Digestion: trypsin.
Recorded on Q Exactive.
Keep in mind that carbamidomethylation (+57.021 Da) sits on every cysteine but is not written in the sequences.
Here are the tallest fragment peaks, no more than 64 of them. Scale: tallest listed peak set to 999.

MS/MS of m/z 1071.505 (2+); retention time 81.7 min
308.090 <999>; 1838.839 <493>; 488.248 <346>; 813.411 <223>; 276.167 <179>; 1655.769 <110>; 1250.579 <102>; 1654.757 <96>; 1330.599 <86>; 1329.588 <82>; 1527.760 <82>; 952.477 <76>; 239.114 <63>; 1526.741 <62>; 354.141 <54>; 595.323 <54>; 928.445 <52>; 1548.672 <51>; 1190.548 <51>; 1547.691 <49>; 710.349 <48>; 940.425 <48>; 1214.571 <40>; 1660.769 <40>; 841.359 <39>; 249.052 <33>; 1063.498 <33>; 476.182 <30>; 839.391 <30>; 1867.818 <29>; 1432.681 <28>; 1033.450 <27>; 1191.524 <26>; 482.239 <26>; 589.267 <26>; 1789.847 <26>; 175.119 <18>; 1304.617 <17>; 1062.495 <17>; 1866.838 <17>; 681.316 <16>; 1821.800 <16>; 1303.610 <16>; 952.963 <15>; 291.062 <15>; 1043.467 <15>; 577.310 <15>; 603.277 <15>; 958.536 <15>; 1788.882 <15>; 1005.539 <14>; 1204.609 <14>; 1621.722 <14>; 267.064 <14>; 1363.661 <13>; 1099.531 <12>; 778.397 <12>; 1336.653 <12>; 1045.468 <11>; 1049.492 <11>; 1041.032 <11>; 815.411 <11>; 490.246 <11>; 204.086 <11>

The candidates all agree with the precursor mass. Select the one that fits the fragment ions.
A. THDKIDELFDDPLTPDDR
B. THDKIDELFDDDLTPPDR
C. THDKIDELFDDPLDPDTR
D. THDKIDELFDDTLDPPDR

It's C: THDKIDELFDDPLDPDTR.

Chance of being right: 99%
Peak assignments:
y1	175.119
y2	276.167
y4	488.248
y5	603.277
y7	813.411
y8	928.445
y9	1043.467
y10	1190.548
y11	1303.610
y12	1432.681
y13	1547.691
y14	1660.769
y15	1788.882
b2	239.114
b3	354.141
b4	482.239
b5	595.323
b6	710.349
b7	839.391
b8	952.477
b9	1099.531
b10	1214.571
b11	1329.588
b14	1654.757
b16	1866.838
b5-H2O	577.310
a16	1838.839
prec-H2O²⁺	1062.495
y11 M+1	1304.617
b11 M+1	1330.599
b14 M+1	1655.769